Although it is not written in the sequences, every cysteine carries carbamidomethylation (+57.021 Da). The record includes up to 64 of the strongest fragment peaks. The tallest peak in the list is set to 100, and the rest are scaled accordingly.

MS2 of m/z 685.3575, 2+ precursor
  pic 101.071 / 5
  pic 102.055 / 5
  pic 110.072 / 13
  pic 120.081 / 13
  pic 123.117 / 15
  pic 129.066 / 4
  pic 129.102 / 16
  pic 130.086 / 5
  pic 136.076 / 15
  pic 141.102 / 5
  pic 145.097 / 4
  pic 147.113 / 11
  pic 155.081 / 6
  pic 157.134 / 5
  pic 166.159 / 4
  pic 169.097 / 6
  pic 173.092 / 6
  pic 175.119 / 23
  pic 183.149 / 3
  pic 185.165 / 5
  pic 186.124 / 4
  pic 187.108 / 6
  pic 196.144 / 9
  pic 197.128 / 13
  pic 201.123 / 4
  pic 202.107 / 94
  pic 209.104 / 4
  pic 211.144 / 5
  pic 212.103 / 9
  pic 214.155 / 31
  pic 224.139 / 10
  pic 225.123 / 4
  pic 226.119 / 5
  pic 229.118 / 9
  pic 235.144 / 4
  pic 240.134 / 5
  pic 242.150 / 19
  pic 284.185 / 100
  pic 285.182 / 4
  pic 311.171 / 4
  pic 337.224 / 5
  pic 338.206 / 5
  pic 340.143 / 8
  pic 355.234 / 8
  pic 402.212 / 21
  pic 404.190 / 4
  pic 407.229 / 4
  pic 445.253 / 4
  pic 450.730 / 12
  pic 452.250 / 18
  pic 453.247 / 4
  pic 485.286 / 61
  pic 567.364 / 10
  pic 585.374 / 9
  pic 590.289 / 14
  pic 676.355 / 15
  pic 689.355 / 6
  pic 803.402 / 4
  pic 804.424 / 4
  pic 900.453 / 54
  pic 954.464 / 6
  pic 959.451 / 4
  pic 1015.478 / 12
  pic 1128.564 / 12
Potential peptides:
#1 QLLDPNVSVNDR	0.99
PTMs: none
Chemical formula: C57H96N18O21
Precursor mass error: +0.5 ppm
Intensity explained: 33%
Bonds covered: 8 of 11
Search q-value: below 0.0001
From protein: TraB family protein (Esi_0107_0007, D7FHB1)
Measured neutral mass: 1368.700 Da
Residues whose order the peaks leave open: Q1-L2, S8-V9, N10-D11
Peak annotations:
  pic 101.071 / 5 a1
  pic 102.055 / 5 ?
  pic 110.072 / 13 ?
  pic 120.081 / 13 ?
  pic 123.117 / 15 ?
  pic 129.066 / 4 ?
  pic 129.102 / 16 ?
  pic 130.086 / 5 ?
  pic 136.076 / 15 ?
  pic 141.102 / 5 ?
  pic 145.097 / 4 ?
  pic 147.113 / 11 ?
  pic 155.081 / 6 ?
  pic 157.134 / 5 ?
  pic 166.159 / 4 ?
  pic 169.097 / 6 ?
  pic 173.092 / 6 ?
  pic 175.119 / 23 y1
  pic 183.149 / 3 ?
  pic 185.165 / 5 ?
  pic 186.124 / 4 ?
  pic 187.108 / 6 ?
  pic 196.144 / 9 ?
  pic 197.128 / 13 ?
  pic 201.123 / 4 ?
  pic 202.107 / 94 ?
  pic 209.104 / 4 ?
  pic 211.144 / 5 ?
  pic 212.103 / 9 ?
  pic 214.155 / 31 a2
  pic 224.139 / 10 b2-H2O
  pic 225.123 / 4 b2-NH3
  pic 226.119 / 5 ?
  pic 229.118 / 9 ?
  pic 235.144 / 4 ?
  pic 240.134 / 5 ?
  pic 242.150 / 19 b2
  pic 284.185 / 100 ?
  pic 285.182 / 4 ?
  pic 311.171 / 4 int. PNV
  pic 337.224 / 5 b3-H2O
  pic 338.206 / 5 b3-NH3
  pic 340.143 / 8 ?
  pic 355.234 / 8 b3
  pic 402.212 / 21 ?
  pic 404.190 / 4 y3
  pic 407.229 / 4 ?
  pic 445.253 / 4 ?
  pic 450.730 / 12 y8 2+
  pic 452.250 / 18 b4-H2O
  pic 453.247 / 4 ?
  pic 485.286 / 61 ?
  pic 567.364 / 10 ?
  pic 585.374 / 9 ?
  pic 590.289 / 14 y5
  pic 676.355 / 15 precursor-H2O 2+
  pic 689.355 / 6 y6
  pic 803.402 / 4 y7
  pic 804.424 / 4 ?
  pic 900.453 / 54 y8
  pic 954.464 / 6 ?
  pic 959.451 / 4 ?
  pic 1015.478 / 12 y9
  pic 1128.564 / 12 y10

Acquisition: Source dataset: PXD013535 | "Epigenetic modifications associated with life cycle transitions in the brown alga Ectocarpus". Sampled organism(s): Ectocarpus siliculosus. Sample details: strain: Ec32; material: histones from isolated nuclei; extract: acid-extracted histones, SDS-PAGE gel band, protease digest. enzyme=trypsin. Spectra were acquired by HCD fragmentation; the instrument was Q Exactive HF-X.